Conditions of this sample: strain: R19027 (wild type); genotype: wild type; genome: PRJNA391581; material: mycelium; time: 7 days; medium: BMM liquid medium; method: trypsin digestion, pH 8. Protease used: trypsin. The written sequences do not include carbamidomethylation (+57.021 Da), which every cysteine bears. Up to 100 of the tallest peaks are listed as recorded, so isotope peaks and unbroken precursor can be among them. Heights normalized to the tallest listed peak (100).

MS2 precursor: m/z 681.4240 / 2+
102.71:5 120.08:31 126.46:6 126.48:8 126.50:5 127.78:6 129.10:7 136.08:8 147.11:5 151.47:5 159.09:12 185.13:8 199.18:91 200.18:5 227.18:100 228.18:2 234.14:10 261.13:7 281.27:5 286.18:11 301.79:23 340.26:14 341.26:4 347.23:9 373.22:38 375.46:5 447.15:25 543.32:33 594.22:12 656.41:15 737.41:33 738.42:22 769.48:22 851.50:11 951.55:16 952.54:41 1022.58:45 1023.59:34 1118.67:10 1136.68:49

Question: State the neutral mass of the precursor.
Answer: 1360.833 Da, the result of (m/z minus 1.00728) times 2.

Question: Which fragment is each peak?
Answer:
m/z 129.10: y1-H2O
m/z 136.08: imm. Y
m/z 147.11: y1
m/z 185.13: int(IA)
m/z 199.18: a2
m/z 200.18: a2 M+1
m/z 227.18: b2
m/z 228.18: b2 M+1
m/z 234.14: y2
m/z 286.18: int(IAT)
m/z 340.26: b3
m/z 341.26: b3 M+1
m/z 347.23: y3
m/z 737.41: y6
m/z 738.42: y6 M+1
m/z 951.55: y8
m/z 1022.58: y9
m/z 1023.59: y9 M+1

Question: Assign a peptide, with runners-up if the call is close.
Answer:
1) LLIATLYNLLSK (confidence 0.99)

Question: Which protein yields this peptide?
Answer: V-type proton ATPase subunit H (SMACR_04272, A0A8S9A232), residues 300 to 311.